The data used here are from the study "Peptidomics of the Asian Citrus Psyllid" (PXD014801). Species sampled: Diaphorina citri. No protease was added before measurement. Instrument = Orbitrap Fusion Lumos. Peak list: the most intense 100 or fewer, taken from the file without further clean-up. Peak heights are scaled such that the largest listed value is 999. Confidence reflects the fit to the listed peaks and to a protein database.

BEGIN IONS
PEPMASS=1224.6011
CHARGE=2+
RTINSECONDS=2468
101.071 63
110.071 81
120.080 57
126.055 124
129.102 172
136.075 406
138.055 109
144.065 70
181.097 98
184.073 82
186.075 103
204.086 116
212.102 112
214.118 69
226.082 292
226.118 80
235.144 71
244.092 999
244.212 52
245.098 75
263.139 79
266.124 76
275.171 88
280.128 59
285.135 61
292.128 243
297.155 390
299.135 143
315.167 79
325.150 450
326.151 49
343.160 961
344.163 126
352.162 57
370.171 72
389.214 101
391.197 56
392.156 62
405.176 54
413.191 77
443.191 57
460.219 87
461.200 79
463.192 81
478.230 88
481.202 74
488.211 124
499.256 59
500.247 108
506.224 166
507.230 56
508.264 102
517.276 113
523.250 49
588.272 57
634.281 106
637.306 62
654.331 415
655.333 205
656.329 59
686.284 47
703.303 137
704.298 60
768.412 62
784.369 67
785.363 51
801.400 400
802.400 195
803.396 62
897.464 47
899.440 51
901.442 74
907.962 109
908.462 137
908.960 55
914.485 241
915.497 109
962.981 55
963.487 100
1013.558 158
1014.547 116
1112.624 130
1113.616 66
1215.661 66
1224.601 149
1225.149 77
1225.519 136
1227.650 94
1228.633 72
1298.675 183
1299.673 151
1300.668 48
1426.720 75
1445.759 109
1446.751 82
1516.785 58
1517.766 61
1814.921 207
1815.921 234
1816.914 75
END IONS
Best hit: ENVYQPNSAFADVVIFHQNKQ 0.99
Modified residues: none
Molecular formula: C110H162N30O34
Theoretical neutral mass: 2447.1870 Da
Precursor error: +0.3 ppm
Backbone bonds with an ion: 16 of 20
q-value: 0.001
Precursor neutral mass: 2447.188 Da
Interpreted peaks: immonium Q 101.071 | immonium H 110.071 | immonium F 120.080 | immonium Y 136.075 | internal-PN 212.102 | internal-NV 214.118 | b2-H2O 226.082 | internal-QP 226.118 | internal-VY-CO 235.144 | b2 244.092 | b2 iso1 245.098 | internal-VY 263.139 | internal-HQ 266.124 | y2 275.171 | internal-FH 285.135 | internal-YQ 292.128 | internal-PNS 299.135 | a3 315.167 | b3-H2O 325.150 | b3-H2O iso1 326.151 | b3 343.160 | b3 iso1 344.163 | internal-PNSA 370.171 | y3 389.214 | internal-VYQ 391.197 | internal-AFAD 405.176 | internal-FHQ 413.191 | a4 478.230 | b4-H2O 488.211 | y4-NH3 500.247 | b4 506.224 | b4 iso1 507.230 | internal-HQNK 508.264 | y4 517.276 | b5 634.281 | y5-NH3 637.306 | y5 654.331 | y5 iso1 655.333 | y6-NH3 784.369 | y6 801.400 | y6 iso1 802.400 | y7-NH3 897.464 | y16-NH3 2+ 899.440 | y16 2+ 907.962 | y16 2+ iso1 908.462 | y16 2+ iso2 908.960 | y7 914.485 | y17-H2O 2+ 962.981 | y17-NH3 2+ 963.487 | y8 1013.558 | y9 1112.624 | precursor 2+ 1224.601 | y10 1227.650 | y11 1298.675 | y11 iso1 1299.673 | y11 iso2 1300.668 | y12 1445.759 | y12 iso1 1446.751 | y13 1516.785 | y16 1814.921 | y16 iso1 1815.921 | y16 iso2 1816.914